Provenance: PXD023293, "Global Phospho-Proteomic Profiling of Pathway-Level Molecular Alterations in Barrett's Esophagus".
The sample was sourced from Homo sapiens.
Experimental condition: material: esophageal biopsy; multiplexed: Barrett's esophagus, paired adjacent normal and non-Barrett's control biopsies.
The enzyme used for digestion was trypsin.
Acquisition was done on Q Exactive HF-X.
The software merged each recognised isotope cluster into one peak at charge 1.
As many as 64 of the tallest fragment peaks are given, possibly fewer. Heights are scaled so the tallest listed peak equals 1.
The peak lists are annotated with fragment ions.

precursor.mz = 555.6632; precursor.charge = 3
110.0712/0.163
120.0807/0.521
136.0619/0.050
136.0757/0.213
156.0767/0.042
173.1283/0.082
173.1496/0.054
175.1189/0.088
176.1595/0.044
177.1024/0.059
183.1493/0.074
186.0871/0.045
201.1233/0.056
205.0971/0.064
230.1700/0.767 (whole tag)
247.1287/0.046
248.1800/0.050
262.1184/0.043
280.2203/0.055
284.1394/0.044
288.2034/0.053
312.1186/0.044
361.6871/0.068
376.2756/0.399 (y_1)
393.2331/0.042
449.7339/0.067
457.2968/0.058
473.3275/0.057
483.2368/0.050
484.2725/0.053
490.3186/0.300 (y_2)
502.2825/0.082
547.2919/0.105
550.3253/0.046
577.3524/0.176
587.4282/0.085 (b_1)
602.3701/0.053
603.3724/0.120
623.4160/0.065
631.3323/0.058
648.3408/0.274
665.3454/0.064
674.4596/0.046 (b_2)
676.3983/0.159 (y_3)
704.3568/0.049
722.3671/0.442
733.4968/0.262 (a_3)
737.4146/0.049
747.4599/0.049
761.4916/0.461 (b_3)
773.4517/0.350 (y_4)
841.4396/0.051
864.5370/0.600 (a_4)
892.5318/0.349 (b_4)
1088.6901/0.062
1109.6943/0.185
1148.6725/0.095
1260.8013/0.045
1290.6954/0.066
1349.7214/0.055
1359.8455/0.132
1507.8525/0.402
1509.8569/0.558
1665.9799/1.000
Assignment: [TMT6plex]-K[TMT6plex]SSMPWNK[TMT6plex] [99%]
PTMs: a TMT 6/10/11-plex tag on the N-terminus, a TMT 6/10/11-plex tag on K1 and a TMT 6/10/11-plex tag on K8
Calculated mass: 1663.9688 Da
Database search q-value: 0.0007
Organism: Homo sapiens
Residues whose order the peaks leave open: none